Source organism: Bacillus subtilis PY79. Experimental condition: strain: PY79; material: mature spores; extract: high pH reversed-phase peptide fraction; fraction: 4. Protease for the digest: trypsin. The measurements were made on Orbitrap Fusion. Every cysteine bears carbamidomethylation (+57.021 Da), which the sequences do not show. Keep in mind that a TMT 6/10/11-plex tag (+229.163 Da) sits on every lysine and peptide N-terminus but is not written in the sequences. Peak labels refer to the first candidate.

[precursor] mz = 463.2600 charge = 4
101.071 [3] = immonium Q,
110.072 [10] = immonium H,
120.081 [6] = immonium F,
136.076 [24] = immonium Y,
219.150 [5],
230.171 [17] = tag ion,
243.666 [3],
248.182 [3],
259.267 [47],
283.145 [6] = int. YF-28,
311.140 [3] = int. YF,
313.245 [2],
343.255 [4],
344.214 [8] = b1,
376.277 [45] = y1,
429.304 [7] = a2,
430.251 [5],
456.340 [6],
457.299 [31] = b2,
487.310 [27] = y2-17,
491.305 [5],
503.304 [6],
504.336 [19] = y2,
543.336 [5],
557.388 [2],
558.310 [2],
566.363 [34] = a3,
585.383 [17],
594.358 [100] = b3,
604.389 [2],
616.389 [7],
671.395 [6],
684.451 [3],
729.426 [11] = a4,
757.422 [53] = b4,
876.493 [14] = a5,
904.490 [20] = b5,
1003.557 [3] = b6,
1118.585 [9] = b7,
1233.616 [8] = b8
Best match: NLHYFVDDLQK (prob. 99%)
Molecular formula: C80[13C]8H134N18[15N]2O23
Calculated mass: 1849.0140 Da
Mass error: -1.7 ppm
Intensity explained: 78%
Backbone bonds with an ion: 10 of 10
Source protein: Ferredoxin--NADP reductase 2 (yumC, O05268)
Species: Bacillus subtilis
Observed mass: 1849.011 Da
Order not fixed by the main ion series: none